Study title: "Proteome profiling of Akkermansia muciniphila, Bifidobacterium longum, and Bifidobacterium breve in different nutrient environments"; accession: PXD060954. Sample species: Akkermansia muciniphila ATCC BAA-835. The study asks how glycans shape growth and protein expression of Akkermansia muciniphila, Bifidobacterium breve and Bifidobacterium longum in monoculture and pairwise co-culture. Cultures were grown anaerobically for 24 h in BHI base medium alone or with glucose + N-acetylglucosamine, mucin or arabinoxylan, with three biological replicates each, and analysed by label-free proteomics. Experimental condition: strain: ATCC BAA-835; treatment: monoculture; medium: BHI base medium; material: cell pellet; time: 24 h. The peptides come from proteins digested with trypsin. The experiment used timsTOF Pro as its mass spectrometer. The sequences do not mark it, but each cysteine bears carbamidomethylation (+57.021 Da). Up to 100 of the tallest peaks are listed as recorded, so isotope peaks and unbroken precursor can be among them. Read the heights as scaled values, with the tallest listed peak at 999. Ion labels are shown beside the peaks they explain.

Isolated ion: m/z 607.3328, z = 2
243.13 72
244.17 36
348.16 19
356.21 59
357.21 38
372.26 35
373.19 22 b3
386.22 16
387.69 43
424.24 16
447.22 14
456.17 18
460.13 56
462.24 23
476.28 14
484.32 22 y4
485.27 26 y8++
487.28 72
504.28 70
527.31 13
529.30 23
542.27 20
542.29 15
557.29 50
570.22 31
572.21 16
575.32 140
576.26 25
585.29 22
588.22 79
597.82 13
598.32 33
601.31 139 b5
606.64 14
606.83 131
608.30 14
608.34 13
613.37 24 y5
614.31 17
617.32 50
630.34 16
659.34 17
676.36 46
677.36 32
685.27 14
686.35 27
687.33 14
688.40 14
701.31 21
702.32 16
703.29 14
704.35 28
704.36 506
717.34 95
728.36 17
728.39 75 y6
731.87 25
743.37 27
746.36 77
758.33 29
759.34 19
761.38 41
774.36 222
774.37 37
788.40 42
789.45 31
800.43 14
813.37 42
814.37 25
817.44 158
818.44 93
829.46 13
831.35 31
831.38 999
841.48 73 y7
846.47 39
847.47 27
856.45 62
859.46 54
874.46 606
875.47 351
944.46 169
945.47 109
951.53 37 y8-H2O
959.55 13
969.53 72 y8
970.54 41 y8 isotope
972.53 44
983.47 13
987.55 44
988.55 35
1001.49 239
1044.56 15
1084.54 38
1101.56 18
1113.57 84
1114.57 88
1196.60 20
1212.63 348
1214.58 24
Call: MIQLDEPVLR 90%
Modifications: none; Calculated monoisotopic mass: 1212.6536 Da; Matched intensity: 7%; Bond coverage: 5 of 9; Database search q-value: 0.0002; Source protein: nucleoside-diphosphate kinase (Amuc_1580, B2ULL3); Observed mass: 1212.651 Da; Residues whose order the peaks leave open: M1-I2, P7-R10
Apparently also in the isolation window: KDIFAELGLGGDDDKPK [z=3] - y2 244.17, b3 357.21, y3 372.26, y4 487.28, b4 504.28, b5 575.32, b6 704.36, y6 717.34, y7 774.36, b7 817.44, y8 831.38, b8 874.46, y9 944.46, b9 987.55, y10 1001.49, y11 1114.57